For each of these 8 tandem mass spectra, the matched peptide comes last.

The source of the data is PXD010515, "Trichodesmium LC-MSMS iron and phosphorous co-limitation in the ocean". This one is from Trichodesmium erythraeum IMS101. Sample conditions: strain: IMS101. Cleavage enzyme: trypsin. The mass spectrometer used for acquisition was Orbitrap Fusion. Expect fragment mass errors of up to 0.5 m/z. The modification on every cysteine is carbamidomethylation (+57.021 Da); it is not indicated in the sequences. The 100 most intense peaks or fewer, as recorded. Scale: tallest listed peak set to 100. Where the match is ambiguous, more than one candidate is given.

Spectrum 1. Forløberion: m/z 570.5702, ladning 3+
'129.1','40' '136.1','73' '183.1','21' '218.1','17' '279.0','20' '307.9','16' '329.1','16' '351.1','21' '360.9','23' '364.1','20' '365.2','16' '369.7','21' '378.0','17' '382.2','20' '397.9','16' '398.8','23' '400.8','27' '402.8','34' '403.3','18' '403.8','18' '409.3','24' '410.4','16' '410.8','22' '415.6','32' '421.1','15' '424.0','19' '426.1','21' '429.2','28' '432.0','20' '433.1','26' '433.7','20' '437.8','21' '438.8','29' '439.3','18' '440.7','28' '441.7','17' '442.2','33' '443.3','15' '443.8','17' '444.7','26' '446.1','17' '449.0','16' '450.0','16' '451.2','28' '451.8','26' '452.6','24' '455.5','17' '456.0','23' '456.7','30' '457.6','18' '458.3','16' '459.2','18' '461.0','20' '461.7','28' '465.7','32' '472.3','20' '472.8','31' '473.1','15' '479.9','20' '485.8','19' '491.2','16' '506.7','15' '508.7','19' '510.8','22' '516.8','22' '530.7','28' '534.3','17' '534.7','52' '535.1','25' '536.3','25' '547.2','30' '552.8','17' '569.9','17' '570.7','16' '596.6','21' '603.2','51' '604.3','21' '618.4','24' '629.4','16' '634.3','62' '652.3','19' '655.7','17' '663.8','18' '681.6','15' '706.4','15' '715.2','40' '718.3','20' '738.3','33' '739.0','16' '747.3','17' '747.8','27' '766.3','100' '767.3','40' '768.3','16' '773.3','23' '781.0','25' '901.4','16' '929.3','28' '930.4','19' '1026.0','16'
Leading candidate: DTDRDYYM(ox)SAEEAK
Chance of being right: 99%
Cleavages seen: 6 of 13
Ions assigned: 129.1 is y1-H2O | 136.1 is Y immonium | 218.1 is y2 | 329.1 is y3-H2O | 472.8 is y8^2 | 547.2 is y5 | 603.2 is b5 | 604.3 is b5 M+1 | 634.3 is y6 | 766.3 is b6 | 767.3 is b6 M+1 | 929.3 is b7 | 930.4 is b7 M+1

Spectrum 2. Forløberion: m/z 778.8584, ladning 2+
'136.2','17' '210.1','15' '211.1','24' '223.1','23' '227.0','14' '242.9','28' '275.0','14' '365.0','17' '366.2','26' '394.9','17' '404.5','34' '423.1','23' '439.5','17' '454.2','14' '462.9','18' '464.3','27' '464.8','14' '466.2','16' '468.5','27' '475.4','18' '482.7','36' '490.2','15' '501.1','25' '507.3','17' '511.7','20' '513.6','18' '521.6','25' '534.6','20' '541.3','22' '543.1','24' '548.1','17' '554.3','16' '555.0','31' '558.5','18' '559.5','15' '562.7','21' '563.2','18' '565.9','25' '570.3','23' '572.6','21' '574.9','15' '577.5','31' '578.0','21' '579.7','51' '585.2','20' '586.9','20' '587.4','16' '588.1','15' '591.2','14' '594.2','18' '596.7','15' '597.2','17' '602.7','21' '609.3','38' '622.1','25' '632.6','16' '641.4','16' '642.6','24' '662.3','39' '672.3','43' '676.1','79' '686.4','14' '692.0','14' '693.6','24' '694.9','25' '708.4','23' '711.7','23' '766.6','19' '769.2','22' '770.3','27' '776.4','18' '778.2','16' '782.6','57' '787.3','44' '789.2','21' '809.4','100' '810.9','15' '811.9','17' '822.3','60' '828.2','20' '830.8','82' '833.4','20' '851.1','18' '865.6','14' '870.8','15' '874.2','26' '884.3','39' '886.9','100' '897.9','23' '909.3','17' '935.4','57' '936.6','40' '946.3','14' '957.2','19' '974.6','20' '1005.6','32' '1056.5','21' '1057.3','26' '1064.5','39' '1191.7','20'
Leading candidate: SYDQQLNQNYQR
Chance of being right: 90%
Cleavages seen: 5 of 11
Ions assigned: 136.2 is Y immonium | 223.1 is a2 | 366.2 is b3 | 466.2 is y3 | 468.5 is y7^2 | 563.2 is y4-NH3 | 594.2 is a5 | 622.1 is b5 | 708.4 is y5 | 822.3 is y6 | 935.4 is y7 | 936.6 is y7 M+1 | 1191.7 is y9

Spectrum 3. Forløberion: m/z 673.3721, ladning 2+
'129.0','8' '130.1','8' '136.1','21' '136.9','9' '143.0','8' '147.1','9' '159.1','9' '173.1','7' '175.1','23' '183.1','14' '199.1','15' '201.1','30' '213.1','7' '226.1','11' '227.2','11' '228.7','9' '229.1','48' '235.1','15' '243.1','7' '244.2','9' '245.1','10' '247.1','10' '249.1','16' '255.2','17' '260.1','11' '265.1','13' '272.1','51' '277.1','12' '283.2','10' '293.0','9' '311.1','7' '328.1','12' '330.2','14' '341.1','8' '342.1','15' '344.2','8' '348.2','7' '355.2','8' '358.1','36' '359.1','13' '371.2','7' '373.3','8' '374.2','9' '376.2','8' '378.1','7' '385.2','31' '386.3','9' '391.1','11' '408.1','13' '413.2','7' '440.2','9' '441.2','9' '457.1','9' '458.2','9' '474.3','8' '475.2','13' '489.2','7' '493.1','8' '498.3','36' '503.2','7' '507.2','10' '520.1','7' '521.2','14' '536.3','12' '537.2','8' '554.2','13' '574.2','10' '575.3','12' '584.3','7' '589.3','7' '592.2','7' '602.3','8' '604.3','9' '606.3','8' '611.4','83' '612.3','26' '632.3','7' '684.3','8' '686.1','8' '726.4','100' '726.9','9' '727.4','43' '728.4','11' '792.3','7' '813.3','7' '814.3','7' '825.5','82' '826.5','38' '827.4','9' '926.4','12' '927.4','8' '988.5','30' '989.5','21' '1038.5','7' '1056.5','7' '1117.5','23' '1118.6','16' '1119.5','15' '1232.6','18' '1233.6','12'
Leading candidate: LDEYVDLIIPR
Chance of being right: 99%
Cleavages seen: 10 of 10
Ions assigned: 136.1 is Y immonium | 175.1 is y1 | 201.1 is a2 | 229.1 is b2 | 272.1 is y2 | 330.2 is a3 | 358.1 is b3 | 385.2 is y3 | 386.3 is y3 M+1 | 413.2 is y7^2 | 493.1 is a4 | 498.3 is y4 | 503.2 is b4-H2O | 521.2 is b4 | 592.2 is a5 | 602.3 is b5-H2O | 611.4 is y5 | 612.3 is y5 M+1 | 726.4 is y6 | 825.5 is y7 | 826.5 is y7 M+1 | 988.5 is y8 | 989.5 is y8 M+1 | 1056.5 is b9-H2O | 1117.5 is y9 | 1118.6 is y9 M+1 | 1232.6 is y10 | 1233.6 is y10 M+1

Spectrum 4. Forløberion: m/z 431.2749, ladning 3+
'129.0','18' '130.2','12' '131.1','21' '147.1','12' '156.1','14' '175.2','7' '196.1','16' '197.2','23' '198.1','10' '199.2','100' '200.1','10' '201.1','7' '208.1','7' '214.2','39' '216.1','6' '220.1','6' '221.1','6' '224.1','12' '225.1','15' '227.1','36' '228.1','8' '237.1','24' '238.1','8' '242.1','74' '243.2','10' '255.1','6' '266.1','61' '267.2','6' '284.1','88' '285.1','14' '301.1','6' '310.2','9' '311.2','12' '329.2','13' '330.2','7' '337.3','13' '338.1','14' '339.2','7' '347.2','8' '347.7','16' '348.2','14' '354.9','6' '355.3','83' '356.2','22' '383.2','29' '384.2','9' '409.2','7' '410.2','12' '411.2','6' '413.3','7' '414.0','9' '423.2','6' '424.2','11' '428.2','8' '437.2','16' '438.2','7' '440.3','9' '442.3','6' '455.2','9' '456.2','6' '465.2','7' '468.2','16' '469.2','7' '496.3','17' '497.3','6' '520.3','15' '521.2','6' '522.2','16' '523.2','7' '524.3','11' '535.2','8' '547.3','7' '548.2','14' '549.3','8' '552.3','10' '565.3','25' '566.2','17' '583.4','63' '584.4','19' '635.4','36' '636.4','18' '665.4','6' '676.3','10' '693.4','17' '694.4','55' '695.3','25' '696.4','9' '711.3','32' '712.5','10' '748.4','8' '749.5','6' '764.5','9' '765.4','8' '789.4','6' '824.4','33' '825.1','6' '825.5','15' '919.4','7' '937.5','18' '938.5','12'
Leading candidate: ILQLIQSLVHK
Chance of being right: 99%
Cleavages seen: 9 of 10
Ions assigned: 129.0 is y1-H2O | 147.1 is y1 | 199.2 is a2 | 227.1 is b2 | 266.1 is y2-H2O | 284.1 is y2 | 338.1 is b3-NH3 | 355.3 is b6^2 or b3 | 383.2 is y3 | 384.2 is y3 M+1 | 440.3 is a4 | 455.2 is b8^2 | 468.2 is b4 | 496.3 is y4 | 497.3 is y4 M+1 | 583.4 is y5 | 584.4 is y5 M+1 | 711.3 is y6 | 712.5 is y6 M+1 | 824.4 is y7 | 937.5 is y8 | 938.5 is y8 M+1

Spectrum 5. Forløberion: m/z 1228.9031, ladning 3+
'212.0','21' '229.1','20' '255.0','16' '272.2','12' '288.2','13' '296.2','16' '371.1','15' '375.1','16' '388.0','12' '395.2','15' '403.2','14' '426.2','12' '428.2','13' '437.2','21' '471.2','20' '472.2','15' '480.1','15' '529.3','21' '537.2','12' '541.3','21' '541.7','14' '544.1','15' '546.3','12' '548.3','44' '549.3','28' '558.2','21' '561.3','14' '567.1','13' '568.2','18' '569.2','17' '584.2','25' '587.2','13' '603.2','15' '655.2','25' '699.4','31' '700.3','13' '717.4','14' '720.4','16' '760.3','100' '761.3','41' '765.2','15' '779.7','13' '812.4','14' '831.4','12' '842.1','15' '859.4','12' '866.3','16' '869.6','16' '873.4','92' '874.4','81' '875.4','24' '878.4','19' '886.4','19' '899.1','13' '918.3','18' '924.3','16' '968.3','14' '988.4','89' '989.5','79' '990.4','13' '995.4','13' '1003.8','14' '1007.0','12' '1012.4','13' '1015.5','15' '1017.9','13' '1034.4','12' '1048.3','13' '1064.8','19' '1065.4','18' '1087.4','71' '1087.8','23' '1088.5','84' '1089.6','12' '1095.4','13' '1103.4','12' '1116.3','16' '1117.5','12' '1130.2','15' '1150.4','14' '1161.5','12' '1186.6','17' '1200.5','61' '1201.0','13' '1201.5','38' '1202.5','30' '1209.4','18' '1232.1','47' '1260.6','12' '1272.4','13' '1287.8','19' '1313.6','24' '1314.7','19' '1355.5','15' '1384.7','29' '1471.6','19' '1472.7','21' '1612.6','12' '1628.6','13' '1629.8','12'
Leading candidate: GGASFNWQDNLDHGEPNPNYSAILVDIPDSQTGR
Chance of being right: 90%
Cleavages seen: 10 of 33
Ions assigned: 255.0 is b4-H2O | 437.2 is y8^2 | 548.3 is y5 | 760.3 is y7 | 761.3 is y7 M+1 | 873.4 is y8 | 988.4 is y9 | 1087.4 is y10 | 1186.6 is b22^2 | 1200.5 is y11 | 1313.6 is y12 | 1314.7 is y12 M+1 | 1384.7 is y13 | 1471.6 is a14 or y14 | 1612.6 is b30^2 | 1628.6 is b15 | 1629.8 is b15 M+1

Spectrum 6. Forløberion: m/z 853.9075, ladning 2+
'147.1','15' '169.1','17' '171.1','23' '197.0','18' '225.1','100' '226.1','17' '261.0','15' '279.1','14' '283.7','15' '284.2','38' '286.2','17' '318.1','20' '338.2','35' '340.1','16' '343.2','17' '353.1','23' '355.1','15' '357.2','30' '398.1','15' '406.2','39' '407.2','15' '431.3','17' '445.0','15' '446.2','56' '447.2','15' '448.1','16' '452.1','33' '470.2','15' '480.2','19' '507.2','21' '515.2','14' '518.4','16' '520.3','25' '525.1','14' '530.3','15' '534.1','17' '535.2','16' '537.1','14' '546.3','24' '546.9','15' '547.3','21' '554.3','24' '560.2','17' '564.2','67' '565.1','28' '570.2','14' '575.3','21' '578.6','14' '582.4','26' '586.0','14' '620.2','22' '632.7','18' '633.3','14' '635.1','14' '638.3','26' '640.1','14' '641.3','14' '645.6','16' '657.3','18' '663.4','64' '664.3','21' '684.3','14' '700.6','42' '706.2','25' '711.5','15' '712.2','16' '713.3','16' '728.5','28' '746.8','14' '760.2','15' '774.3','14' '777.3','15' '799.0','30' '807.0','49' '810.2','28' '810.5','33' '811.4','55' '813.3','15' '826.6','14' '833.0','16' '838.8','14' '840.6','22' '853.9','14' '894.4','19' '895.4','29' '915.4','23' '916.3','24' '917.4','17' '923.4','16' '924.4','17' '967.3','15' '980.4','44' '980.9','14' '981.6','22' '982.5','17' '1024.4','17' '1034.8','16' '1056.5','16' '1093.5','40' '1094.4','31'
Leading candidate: SHLSEVEITACFDAK
Chance of being right: 95%
Cleavages seen: 8 of 14
Ions assigned: 147.1 is y1 | 197.0 is a2 | 225.1 is b2 | 338.2 is b3 | 480.2 is y4 | 554.3 is b5 | 640.1 is y5 | 810.5 is y14^2 | 895.4 is b8

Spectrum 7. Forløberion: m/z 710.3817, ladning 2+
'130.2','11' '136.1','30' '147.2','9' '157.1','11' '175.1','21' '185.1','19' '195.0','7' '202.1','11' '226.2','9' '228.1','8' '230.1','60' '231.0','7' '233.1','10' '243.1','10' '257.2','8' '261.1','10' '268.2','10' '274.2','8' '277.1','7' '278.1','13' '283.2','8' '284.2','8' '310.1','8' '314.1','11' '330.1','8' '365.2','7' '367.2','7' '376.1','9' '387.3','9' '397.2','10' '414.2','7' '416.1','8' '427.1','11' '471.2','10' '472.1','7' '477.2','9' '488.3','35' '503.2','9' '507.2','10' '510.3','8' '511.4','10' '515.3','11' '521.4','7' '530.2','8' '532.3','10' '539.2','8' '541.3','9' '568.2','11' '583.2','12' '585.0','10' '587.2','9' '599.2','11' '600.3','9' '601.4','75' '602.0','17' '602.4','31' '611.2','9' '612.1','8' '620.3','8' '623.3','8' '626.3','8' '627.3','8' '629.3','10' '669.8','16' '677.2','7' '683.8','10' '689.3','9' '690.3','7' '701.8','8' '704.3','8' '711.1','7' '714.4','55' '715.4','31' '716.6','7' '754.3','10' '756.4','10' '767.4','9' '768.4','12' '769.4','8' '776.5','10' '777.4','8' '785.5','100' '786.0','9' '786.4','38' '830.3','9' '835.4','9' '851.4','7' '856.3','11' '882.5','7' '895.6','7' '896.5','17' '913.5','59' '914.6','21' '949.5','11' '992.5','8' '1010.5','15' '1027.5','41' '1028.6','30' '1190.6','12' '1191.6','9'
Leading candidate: DNYNQAILTLVR
Chance of being right: 99%
Cleavages seen: 10 of 11
Ions assigned: 136.1 is Y immonium | 175.1 is y1 | 202.1 is a2 | 230.1 is b2 | 257.2 is y2-NH3 | 274.2 is y2 | 365.2 is a3 | 376.1 is b3-NH3 | 387.3 is y3 | 471.2 is y4-NH3 | 488.3 is y4 | 507.2 is b4 | 601.4 is y5 | 714.4 is y6 | 715.4 is y6 M+1 | 785.5 is y7 | 895.6 is y8-H2O | 896.5 is y8-NH3 | 913.5 is y8 | 914.6 is y8 M+1 | 1010.5 is y9-NH3 | 1027.5 is y9 | 1028.6 is y9 M+1 | 1190.6 is y10 | 1191.6 is y10 M+1

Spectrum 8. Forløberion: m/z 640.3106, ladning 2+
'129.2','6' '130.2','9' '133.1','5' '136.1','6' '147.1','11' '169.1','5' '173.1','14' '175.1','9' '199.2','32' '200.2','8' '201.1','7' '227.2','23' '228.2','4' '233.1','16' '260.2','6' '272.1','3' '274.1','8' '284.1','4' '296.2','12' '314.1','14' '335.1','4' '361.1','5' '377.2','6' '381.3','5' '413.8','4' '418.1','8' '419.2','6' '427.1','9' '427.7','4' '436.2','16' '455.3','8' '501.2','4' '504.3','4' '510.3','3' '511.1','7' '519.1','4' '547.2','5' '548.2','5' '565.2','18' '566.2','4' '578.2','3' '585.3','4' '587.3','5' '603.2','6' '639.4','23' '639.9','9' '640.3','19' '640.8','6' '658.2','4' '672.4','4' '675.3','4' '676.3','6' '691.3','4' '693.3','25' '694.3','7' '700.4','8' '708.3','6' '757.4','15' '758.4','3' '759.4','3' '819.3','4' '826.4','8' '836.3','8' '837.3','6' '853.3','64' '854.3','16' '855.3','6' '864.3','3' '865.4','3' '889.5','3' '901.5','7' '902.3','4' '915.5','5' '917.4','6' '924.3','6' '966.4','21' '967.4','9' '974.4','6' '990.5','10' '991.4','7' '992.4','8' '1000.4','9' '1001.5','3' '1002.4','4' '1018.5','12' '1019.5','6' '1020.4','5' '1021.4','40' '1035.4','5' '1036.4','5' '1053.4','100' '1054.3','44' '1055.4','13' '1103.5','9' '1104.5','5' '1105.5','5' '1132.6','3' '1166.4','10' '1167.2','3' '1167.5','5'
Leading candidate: ILSLCQETCR
Chance of being right: 99%
Cleavages seen: 9 of 9
Ions assigned: 175.1 is y1 | 199.2 is a2 | 227.2 is b2 | 296.2 is b3-H2O | 314.1 is b3 | 335.1 is y2 | 418.1 is y3-H2O or y6-H2O^2 | 427.1 is y6^2 or b4 | 436.2 is y3 | 547.2 is y4-H2O | 548.2 is y4-NH3 | 565.2 is y4 | 566.2 is y4 M+1 | 587.3 is b5 | 675.3 is y5-H2O | 676.3 is y5-NH3 | 693.3 is y5 | 694.3 is y5 M+1 | 826.4 is b7-H2O | 836.3 is y6-NH3 | 853.3 is y6 | 854.3 is y6 M+1 | 917.4 is a8 | 966.4 is y7 | 967.4 is y7 M+1 | 1035.4 is y8-H2O | 1053.4 is y8 | 1054.3 is y8 M+1 | 1105.5 is b9 | 1166.4 is y9